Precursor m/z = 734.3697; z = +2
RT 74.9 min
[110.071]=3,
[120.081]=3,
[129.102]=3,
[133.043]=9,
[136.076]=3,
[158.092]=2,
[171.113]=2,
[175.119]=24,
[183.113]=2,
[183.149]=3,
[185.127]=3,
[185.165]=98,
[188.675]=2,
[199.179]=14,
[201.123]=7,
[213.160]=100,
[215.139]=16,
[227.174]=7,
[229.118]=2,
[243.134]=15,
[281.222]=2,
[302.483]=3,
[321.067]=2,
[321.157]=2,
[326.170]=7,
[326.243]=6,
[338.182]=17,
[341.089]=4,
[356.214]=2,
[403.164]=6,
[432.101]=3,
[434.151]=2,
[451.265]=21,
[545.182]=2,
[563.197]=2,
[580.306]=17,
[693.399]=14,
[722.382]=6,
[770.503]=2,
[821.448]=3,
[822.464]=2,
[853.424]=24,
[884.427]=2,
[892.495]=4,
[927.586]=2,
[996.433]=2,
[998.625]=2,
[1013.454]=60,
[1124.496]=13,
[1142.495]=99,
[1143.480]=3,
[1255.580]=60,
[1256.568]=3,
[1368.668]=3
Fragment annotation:
133.04  immonium C(cam)
136.08  immonium Y
158.09  y1-NH3+
175.12  y1+
185.17  a2+
199.18  internal LI-CO
213.16  b2+
215.14  internal IE-CO
227.17  internal LI
243.13  internal IE
321.07  internal C(cam)C(cam)
321.16  y2-NH3+
326.24  b3+
338.18  y2+
403.16  internal IEC(cam)
434.15  internal C(cam)C(cam)L
451.27  y3+
563.20  internal IEC(cam)C(cam)
580.31  y4+
693.40  y5+
853.42  y6+
996.43  y7-NH3+
1013.45  y7+
1124.50  y8-H2O+
1142.50  y8+
1255.58  y9+
1368.67  y10+
Top candidate: VLIEC(cam)C(cam)LELYR
Match probability: 0.99
Molecular formula: C64H106N16O19S2
Calculated monoisotopic mass: 1466.7262 Da
Precursor mass error: -0.9 ppm
Share of listed intensity explained: 89%
Backbone bonds with an ion: 10 of 10
Order taken from the database: none

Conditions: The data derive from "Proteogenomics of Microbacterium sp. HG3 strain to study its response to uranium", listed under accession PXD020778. Origin (species): Microbacterium sp. Sample details: strain: HG3. Proteins were subjected to digestion with trypsin. Data acquired on Q Exactive HF.